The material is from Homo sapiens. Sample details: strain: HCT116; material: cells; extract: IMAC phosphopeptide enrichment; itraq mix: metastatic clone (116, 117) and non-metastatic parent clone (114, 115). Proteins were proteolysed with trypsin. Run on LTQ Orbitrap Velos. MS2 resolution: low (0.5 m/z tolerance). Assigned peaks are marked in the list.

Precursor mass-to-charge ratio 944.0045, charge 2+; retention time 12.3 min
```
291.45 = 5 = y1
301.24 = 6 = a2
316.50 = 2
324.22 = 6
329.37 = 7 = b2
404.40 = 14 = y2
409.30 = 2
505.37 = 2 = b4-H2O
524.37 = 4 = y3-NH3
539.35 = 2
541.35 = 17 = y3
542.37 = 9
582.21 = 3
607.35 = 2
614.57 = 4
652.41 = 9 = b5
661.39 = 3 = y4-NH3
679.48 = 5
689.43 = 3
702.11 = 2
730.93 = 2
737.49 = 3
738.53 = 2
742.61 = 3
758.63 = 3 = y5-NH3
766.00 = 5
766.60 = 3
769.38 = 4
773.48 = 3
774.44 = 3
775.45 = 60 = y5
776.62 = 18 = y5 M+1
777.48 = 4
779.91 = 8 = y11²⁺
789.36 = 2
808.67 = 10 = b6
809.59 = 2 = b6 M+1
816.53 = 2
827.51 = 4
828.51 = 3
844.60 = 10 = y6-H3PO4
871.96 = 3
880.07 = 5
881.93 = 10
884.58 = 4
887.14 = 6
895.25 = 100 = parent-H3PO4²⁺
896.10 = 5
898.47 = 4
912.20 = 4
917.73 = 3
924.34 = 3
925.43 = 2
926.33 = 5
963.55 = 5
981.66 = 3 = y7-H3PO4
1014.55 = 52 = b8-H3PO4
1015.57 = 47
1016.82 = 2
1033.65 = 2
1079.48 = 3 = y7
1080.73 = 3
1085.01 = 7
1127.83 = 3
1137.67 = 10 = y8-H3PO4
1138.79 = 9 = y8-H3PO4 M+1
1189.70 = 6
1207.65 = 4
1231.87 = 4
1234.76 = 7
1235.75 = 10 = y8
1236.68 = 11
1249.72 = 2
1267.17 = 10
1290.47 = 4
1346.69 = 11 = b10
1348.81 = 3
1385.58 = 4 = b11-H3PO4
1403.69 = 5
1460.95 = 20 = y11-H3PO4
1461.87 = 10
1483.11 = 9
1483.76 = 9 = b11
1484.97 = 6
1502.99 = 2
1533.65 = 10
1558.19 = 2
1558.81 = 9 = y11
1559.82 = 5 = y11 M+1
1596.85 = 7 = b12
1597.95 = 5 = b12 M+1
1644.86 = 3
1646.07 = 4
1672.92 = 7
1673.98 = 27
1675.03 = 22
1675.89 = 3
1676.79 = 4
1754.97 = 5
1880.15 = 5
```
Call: [+144.1021]-AIPPERHS[+79.9663]PHHLK[+144.1021], probability 99%
Modified residues: an iTRAQ 4-plex tag on the N-terminus, phosphorylation on S8 and an iTRAQ 4-plex tag on K13
Elemental formula: C76[13C]6H132N25[15N]2O22P
Bonds covered: 7 of 12
Protein match: Nuclear receptor corepressor 2 (NCOR2, Q9Y618)
Residues: 1334-1346
Neutral mass: 1885.994 Da
Order taken from the database: A1-I2, P3-E5, H7-S8, P9-H10